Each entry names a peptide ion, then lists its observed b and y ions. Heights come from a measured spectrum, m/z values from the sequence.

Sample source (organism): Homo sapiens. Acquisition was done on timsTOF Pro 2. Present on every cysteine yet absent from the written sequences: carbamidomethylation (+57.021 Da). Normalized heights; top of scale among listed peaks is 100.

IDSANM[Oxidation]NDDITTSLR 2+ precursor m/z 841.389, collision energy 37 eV
  (229.12 75) (b2)
  (316.15 85) (b3)
  (375.24 47) (y3)
  (387.19 14) (b4)
  (476.28 62) (y4)
  (501.23 30) (b5)
  (577.33 100) (y5)
  (648.27 51) (b6)
  (690.41 60) (y6)
  (762.31 49) (b7)
  (805.44 46) (y7)
  (877.34 48) (b8)
  (920.47 60) (y8)
  (992.36 15) (b9)
  (1034.51 41) (y9)
  (1295.59 14) (y11)

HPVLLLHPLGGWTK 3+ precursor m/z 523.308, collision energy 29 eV
  (235.12 34) (b2)
  (248.16 49) (y2)
  (334.19 43) (b3)
  (337.22 41) (b6²⁺)
  (379.71 46) (y7²⁺)
  (405.75 41) (b7²⁺)
  (434.24 26) (y3)
  (447.27 26) (b4)
  (448.24 58) (y8²⁺)
  (491.26 7) (y4)
  (548.28 46) (y5)
  (560.36 24) (b5)
  (561.33 35) (y10²⁺)
  (567.84 38) (b11²⁺)
  (617.87 37) (y11²⁺)
  (661.37 46) (y6)
  (667.40 30) (y12²⁺)
  (673.44 40) (b6)
  (711.41 46) (b13²⁺)
  (715.93 27) (y13²⁺)
  (758.42 100) (y7)
  (810.50 23) (b7)
  (895.48 18) (y8)
  (1008.56 7) (y9)
  (1121.65 17) (y10)

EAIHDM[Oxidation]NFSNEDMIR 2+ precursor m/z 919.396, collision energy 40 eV
  (419.24 48) (y3)
  (451.23 93) (b4)
  (566.26 62) (b5)
  (827.34 100) (b7)
  (1011.46 46) (y8)
  (1125.50 38) (y9)
  (1272.53 45) (y10)

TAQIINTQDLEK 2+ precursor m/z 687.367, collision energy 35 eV
  (301.15 100) (b3)
  (389.24 45) (y3)
  (414.23 54) (b4)
  (527.32 9) (b5)
  (632.33 45) (y5)
  (733.37 32) (y6)
  (847.42 20) (y7)
  (960.50 20) (y8)
  (985.49 9) (b9)

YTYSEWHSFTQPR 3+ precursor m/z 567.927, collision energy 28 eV
  (265.12 83) (b2)
  (637.80 100) (y10²⁺)
  (648.35 45) (y5)
  (719.33 20) (y11²⁺)
  (735.38 44) (y6)
  (769.85 69) (y12²⁺)

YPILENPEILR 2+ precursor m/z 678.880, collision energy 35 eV
  (261.12 100) (b2)
  (374.21 100) (b3)
  (401.29 32) (y3)
  (487.29 16) (b4)
  (530.33 48) (y4)
  (616.33 66) (b5)
  (627.38 40) (y5)
  (741.43 69) (y6)
  (827.43 16) (b7)
  (870.47 47) (y7)
  (983.55 82) (y8)
  (1096.64 18) (y9)
  (1193.69 63) (y10)

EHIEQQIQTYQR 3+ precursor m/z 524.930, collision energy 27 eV
  (267.11 39) (b2)
  (303.18 73) (y2)
  (380.19 53) (b3)
  (383.18 100) (b6²⁺)
  (466.24 16) (y3)
  (509.24 29) (b4)
  (567.29 71) (y4)
  (637.29 29) (b5)
  (695.35 89) (y5)
  (765.35 47) (b6)
  (808.43 16) (y6)
  (878.44 15) (b7)
  (1006.50 14) (b8)

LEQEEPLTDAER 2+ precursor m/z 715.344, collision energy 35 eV
  (243.13 34) (b2)
  (371.19 29) (b3)
  (375.20 35) (y3)
  (490.23 28) (y4)
  (500.24 19) (b4)
  (591.27 34) (y5)
  (629.28 44) (b5)
  (704.36 16) (y6)
  (801.41 100) (y7)
  (839.41 8) (b7)
  (930.45 29) (y8)
  (1059.50 32) (y9)
  (1187.55 7) (y10)

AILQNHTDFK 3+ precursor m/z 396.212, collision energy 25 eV
  (294.18 75) (y2)
  (381.18 100) (y6²⁺)
  (409.21 83) (y3)
  (445.21 75) (y7²⁺)
  (501.75 86) (y8²⁺)
  (510.26 74) (y4)
  (558.30 46) (y9²⁺)
  (647.31 47) (y5)
  (761.36 15) (y6)
  (889.42 32) (y7)

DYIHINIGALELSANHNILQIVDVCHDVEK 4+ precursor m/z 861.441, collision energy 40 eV
  (276.16 34) (y2)
  (279.10 26) (b2)
  (314.16 33) (y5²⁺)
  (375.22 30) (y3)
  (392.18 8) (b3)
  (394.17 37) (y6²⁺)
  (443.71 94) (y7²⁺)
  (463.74 53) (b8²⁺)
  (490.25 63) (y4)
  (499.26 76) (b9²⁺)
  (501.22 42) (y8²⁺)
  (529.24 100) (b4)
  (550.76 59) (y9²⁺)
  (555.80 48) (b10²⁺)
  (607.30 49) (y10²⁺)
  (620.32 42) (b11²⁺)
  (627.31 68) (y5)
  (642.32 87) (b5)
  (671.33 37) (y11²⁺)
  (676.86 50) (b12²⁺)
  (720.38 9) (b13²⁺)
  (727.87 39) (y12²⁺)
  (756.37 83) (b6)
  (784.41 25) (y13²⁺)
  (787.34 80) (y6)
  (841.43 21) (y14²⁺)
  (869.45 84) (b7)
  (881.45 22) (b16²⁺)
  (886.41 37) (y7)
  (926.47 53) (b8)
  (938.47 40) (b17²⁺)
  (966.98 43) (y16²⁺)
  (995.01 72) (b18²⁺)
  (997.51 62) (b9)
  (1001.44 95) (y8)
  (1002.50 9) (y17²⁺)
  (1046.02 40) (y18²⁺)
  (1051.56 38) (b19²⁺)
  (1100.50 36) (y9)
  (1102.56 26) (y19²⁺)
  (1110.59 21) (b10)
  (1115.58 18) (b20²⁺)
  (1167.08 9) (y20²⁺)
  (1172.13 30) (b21²⁺)
  (1213.59 41) (y10)
  (1223.62 9) (y21²⁺)
  (1239.64 44) (b11)
  (1287.65 29) (y23²⁺)
  (1341.65 38) (y11)

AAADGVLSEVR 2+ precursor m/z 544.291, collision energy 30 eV
  (274.19 21) (y2)
  (329.15 55) (b4)
  (386.17 20) (b5)
  (403.23 27) (y3)
  (485.24 31) (b6)
  (490.26 100) (y4)
  (598.32 17) (b7)
  (603.35 76) (y5)
  (702.41 8) (y6)
  (759.44 37) (y7)
  (874.46 45) (y8)
  (945.50 46) (y9)

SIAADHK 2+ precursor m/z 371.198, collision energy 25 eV
  (284.17 57) (y2)
  (399.20 31) (y3)
  (470.24 18) (y4)
  (541.27 100) (y5)
  (595.28 34) (b6)
  (654.36 25) (y6)